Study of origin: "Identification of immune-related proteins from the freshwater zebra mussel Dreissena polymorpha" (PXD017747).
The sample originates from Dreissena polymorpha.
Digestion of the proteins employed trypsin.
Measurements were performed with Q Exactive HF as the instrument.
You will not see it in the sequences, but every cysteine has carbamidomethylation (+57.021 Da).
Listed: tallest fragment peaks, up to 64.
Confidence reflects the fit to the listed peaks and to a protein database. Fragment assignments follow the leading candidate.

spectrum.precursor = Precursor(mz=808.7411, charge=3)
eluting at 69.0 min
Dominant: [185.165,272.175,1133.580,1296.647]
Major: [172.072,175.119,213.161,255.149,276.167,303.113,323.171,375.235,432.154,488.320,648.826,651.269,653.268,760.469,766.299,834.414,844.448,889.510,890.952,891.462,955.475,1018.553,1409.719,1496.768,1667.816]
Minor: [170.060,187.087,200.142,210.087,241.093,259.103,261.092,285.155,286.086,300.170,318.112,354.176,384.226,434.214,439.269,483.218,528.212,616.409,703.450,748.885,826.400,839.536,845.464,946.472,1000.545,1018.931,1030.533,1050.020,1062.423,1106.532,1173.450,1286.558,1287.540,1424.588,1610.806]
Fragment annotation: y1 +R 175.119 | y2 +T 276.167 | y3 +V 375.235 | y4 +I 488.320 | y5 +K 616.409 | y6 +S 703.450 | y7 +G 760.469 | y8 +E 889.510 | y9 +E 1018.553 | y10 +D 1133.580 | y11 +Y 1296.647 | y11++ 648.826 | y12 +L 1409.719 | y13 +S 1496.768 | y13++ 748.885 | y14 +N 1610.806 | y15 +G 1667.816 | y15++ 834.414 | y16++ +I 890.952 | y17++ +E 955.475 | y20++ +NGM 1106.532 | b2 +VL 213.161 | b4 +NG 384.226 | y9-H2O 1000.545 | y17-H2O++ 946.472 | a2 185.165 | internal-NG 172.072 | internal-GNS-H2O 241.093 | internal-GNS 259.103 | internal-ME 261.092 | internal-LNG 285.155 | internal-NGM 303.113 | internal-GME 318.112 | internal-NGME 432.154
ID: VLNGMEIGNSLYDEEGSKIVTR (very strong)
Calculated monoisotopic mass: 2423.2002 Da
Error: +0.5 ppm
Share of listed intensity explained: 70%
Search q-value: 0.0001
From protein: Phosphoglycerate kinase (DPMN_103136, A0A9D4H9A4)
Protein positions: 245-266
Species: Dreissena polymorpha
Order taken from the database: V1-L2, N3-G4